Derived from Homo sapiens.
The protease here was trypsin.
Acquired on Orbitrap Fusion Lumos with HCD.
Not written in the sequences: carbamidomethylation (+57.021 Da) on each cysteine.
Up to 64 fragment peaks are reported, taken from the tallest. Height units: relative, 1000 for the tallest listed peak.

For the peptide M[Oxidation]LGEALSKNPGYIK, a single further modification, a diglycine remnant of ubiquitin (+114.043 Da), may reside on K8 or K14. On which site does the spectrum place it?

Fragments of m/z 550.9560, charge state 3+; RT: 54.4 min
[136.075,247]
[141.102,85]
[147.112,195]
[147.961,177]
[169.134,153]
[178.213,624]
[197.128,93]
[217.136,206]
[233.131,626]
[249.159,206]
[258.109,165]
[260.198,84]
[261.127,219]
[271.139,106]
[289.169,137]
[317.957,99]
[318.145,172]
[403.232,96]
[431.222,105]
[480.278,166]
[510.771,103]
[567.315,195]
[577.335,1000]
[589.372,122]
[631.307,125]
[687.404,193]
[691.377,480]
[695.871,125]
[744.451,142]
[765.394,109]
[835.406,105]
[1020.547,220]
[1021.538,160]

The evidence from y1 at 147.112, y4 at 480.278 and y5 at 577.335 fits K8 and not K14. It sits on K8: M[Oxidation]LGEALSK[GG]NPGYIK.

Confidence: 99%
Fragment annotation: 147.112 -> y1; 260.198 -> y2; 480.278 -> y4; 577.335 -> y5; 289.169 -> y5^2; 691.377 -> y6; 1020.547 -> y8; 510.771 -> y8^2; 567.315 -> y9^2; 695.871 -> y12^2; 261.127 -> b2; 318.145 -> b3; 631.307 -> b6; 197.128 -> b2-64; 233.131 -> a2; 258.109 -> int. GEA; 136.075 -> imm(Y)